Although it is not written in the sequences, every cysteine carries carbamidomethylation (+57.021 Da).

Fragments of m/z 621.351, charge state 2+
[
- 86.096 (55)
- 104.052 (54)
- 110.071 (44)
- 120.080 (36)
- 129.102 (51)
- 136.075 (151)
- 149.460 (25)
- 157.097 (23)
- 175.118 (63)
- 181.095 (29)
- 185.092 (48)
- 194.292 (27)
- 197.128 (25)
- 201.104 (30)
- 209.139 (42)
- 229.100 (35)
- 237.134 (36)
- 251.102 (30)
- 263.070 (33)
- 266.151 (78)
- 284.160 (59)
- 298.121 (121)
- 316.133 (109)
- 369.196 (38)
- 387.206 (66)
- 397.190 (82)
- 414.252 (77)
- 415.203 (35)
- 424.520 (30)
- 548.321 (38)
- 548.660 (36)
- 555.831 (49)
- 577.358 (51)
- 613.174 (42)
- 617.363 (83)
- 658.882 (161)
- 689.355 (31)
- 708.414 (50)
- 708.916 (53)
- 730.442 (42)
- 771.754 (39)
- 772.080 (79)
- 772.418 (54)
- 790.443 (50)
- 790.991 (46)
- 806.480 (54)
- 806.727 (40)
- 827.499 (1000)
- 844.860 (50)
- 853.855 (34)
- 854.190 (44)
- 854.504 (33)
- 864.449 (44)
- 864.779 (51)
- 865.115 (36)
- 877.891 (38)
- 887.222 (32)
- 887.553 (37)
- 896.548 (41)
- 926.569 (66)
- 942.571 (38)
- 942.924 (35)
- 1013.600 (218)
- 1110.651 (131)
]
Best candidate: MPSVPLSLLER
Posterior probability: 0.99
Chemical formula: C55H96N14O16S
Theoretical neutral mass: 1240.6849 Da
Explained intensity: 57%
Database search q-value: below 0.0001
Protein match: Uncharacterized protein (TGME49_235340, S8EWI7)
Species: Toxoplasma gondii
Residues the ladder does not order: S7-E10
Annotated peaks: 86.096 is Imm-L/I | 104.052 is Imm-M | 157.097 is internal PS-CO | 175.118 is y(1) | 185.092 is internal PS | 197.128 is internal VP | 201.104 is a(2) | 229.100 is b(2) | 266.151 is internal PSV-H2O | 284.160 is internal PSV | 298.121 is b(3)-H2O | 316.133 is b(3) | 387.206 is a(4) | 397.190 is b(4)-H2O | 414.252 is y(7)^2 | 415.203 is b(4) | 555.831 is y(10)^2 | 617.363 is y(5) | 730.442 is y(6) | 827.499 is y(7) | 926.569 is y(8) | 1013.600 is y(9) | 1110.651 is y(10)

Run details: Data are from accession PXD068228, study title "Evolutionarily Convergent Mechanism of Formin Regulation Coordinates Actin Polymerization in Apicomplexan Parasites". The sample material stems from Toxoplasma gondii ME49. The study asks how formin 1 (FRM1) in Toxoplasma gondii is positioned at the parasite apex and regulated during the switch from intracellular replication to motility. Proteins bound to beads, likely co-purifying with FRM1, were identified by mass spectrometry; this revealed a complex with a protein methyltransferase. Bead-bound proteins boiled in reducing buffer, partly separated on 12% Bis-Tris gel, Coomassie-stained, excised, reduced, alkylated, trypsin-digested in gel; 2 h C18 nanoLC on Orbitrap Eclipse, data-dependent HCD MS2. Experimental condition: strain: ME49; extract: in-gel tryptic digest. The proteins were cleaved with trypsin. Mass spectrometer used: Orbitrap Eclipse.